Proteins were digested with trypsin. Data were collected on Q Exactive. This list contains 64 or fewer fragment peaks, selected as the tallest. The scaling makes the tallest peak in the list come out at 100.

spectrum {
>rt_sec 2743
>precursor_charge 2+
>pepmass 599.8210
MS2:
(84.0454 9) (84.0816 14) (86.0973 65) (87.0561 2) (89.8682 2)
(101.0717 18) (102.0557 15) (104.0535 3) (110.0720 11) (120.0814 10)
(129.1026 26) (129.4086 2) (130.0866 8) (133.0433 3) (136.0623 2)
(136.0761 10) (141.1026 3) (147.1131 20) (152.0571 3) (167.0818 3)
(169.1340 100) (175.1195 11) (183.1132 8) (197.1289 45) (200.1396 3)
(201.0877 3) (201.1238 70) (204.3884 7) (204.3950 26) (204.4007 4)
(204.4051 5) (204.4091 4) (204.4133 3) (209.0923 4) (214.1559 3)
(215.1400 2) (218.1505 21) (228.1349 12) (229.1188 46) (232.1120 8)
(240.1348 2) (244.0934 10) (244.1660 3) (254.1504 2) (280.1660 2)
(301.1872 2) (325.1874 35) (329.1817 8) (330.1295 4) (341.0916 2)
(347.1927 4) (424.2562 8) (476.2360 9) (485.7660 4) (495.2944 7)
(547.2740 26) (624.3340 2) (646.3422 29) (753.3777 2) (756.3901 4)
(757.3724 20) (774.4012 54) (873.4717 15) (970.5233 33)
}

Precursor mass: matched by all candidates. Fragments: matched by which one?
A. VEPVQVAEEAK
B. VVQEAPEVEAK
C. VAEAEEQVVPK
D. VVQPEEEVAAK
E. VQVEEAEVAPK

A (VEPVQVAEEAK). Compare the matched b and y ions: 11 for A, 5 for B, 2 for C, 4 for D and 3 for E.

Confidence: 0.99
Assignments:
147.1131 → y1
218.1505 → y2
347.1927 → y3
476.2360 → y4
547.2740 → y5
646.3422 → y6
774.4012 → y7
873.4717 → y8
970.5233 → y9
485.7660 → y9++
229.1188 → b2
129.1026 → y1-H2O
130.0866 → y1-NH3
200.1396 → y2-H2O
329.1817 → y3-H2O
756.3901 → y7-H2O
757.3724 → y7-NH3
201.1238 → a2
169.1340 → PV-CO internal
197.1289 → PV internal
201.0877 → AE internal
228.1349 → VQ internal
325.1874 → PVQ internal
330.1295 → AEE internal
424.2562 → PVQV internal
495.2944 → PVQVA internal
624.3340 → PVQVAE internal
84.0454 → Imm-E-H2O
84.0816 → Imm-K-NH3
101.0717 → Imm-Q
102.0557 → Imm-E